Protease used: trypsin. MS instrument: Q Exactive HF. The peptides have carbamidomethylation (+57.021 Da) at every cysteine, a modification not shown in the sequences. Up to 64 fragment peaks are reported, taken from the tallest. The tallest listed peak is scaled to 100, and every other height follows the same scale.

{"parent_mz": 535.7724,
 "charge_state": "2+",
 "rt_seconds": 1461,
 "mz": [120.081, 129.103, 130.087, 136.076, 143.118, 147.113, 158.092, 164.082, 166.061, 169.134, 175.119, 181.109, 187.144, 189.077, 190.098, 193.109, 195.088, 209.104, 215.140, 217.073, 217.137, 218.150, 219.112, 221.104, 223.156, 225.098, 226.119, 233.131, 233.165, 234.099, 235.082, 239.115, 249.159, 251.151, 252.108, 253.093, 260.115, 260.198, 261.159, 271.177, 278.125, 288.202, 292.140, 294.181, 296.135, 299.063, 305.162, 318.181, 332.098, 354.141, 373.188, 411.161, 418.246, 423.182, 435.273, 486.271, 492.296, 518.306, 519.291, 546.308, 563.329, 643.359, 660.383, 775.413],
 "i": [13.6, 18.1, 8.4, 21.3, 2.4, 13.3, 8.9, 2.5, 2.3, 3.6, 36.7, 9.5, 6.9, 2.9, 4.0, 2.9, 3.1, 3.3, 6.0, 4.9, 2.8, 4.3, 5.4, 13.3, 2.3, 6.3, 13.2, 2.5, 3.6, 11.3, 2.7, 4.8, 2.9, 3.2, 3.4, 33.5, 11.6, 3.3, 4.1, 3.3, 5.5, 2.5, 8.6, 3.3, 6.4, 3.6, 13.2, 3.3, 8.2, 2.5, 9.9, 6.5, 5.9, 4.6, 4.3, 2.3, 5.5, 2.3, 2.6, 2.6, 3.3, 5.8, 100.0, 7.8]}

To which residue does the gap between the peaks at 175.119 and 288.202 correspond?
The residue mass of leucine or isoleucine (L/I) is 113.084, which matches the gap of 113.083.

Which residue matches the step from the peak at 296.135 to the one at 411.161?
A gap of 115.026 fits aspartate (D), residue mass 115.027.

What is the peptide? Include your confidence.
1. GTHDPQFIR - confident, 99%

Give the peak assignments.
imm(F)	120.081
y1-17	158.092
y1	175.119
int TH-18	221.104
int HD-28	225.098
int PQ	226.119
int FI-28	233.165
int TH	239.115
int HD	253.093
int FI	261.159
y2-17	271.177
b3-18	278.125
y2	288.202
b3	296.135
int THD	354.141
int PQF	373.188
b4	411.161
y3-17	418.246
y3	435.273
int PQFI	486.271
y4-17	546.308
y4	563.329
y5-17	643.359
y5	660.383
y6	775.413

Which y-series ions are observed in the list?
y1, y2, y3, y4, y5 and y6.

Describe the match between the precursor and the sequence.
Calc. m/z 535.7725, error -0.2 ppm.

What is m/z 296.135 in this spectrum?
The signal at m/z 296.135 is annotated b3: the first 3 residues (GTH), charge 1+.